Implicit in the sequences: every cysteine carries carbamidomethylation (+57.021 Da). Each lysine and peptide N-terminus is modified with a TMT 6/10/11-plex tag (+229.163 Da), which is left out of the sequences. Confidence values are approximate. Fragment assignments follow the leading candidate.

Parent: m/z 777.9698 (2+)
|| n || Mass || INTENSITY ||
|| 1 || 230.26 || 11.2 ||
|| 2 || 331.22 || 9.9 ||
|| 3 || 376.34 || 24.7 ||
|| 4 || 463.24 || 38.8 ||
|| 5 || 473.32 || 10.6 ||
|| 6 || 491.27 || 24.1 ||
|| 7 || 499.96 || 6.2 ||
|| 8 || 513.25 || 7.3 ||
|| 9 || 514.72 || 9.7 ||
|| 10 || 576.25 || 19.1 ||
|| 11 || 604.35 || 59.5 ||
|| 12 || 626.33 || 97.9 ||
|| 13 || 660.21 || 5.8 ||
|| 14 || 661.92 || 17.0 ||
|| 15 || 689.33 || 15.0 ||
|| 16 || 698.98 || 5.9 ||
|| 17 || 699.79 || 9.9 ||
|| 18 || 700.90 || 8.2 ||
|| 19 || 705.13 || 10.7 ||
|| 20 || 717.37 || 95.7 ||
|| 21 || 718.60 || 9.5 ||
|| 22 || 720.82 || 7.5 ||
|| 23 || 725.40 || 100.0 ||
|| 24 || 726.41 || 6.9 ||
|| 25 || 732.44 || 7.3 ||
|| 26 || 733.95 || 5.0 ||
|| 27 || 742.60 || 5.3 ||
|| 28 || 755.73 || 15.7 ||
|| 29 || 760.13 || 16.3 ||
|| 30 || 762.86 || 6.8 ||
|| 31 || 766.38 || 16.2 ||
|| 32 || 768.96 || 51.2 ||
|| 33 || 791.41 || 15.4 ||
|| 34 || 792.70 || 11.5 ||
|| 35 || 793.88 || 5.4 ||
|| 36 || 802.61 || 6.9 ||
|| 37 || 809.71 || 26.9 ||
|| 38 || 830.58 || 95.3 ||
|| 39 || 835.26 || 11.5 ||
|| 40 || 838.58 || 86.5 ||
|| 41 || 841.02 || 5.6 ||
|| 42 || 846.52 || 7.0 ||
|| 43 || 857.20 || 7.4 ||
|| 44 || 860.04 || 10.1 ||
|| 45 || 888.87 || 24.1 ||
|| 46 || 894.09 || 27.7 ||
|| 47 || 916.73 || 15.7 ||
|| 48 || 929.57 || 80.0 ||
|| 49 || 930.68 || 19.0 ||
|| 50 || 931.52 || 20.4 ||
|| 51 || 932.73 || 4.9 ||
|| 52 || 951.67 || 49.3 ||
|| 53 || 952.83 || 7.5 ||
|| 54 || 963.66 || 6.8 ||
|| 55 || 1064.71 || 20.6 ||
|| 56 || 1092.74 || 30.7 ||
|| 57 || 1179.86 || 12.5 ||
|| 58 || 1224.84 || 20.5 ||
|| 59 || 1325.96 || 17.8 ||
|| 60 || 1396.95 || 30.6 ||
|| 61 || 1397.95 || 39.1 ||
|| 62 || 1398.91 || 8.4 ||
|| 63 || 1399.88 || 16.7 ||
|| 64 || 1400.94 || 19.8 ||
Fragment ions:
y1 +K: 376.34
y3 +YS: 626.33
y4 +V: 725.40
y5 +I: 838.58
y6 +L: 951.67
y7 +L: 1064.71
y8 +C: 1224.84
b1 +T: 331.22
b2 +C: 491.27
b3 +L: 604.35
b4 +L: 717.37
b5 +I: 830.58
b6 +V: 929.57
b7 +Y: 1092.74
b8 +S: 1179.86
b2-H2O: 473.32
a3: 576.25
a5: 802.61
y2 or a2: 463.24
precursor-H2O^2+: 768.96
y4 13C: 726.41
b6 13C: 930.68
y6 13C: 952.83
Assignment: TCLLIVYSK (secure)
PTMs: only the fixed ones | Calculated mass: 1553.9257 Da | Precursor mass error: -0.4 ppm | Bonds covered: 8 of 8 | Organism: Paratrimastix pyriformis

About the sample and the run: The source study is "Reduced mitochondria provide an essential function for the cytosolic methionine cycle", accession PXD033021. This one is from Paratrimastix pyriformis. Recorded for this sample: material: cells; tmt channels: differential centrifugation subcellular fractions (LOPIT). Cleaved with trypsin. MS instrument: Orbitrap Fusion | fragmentation: CID. Fragment tolerance: 0.5 m/z.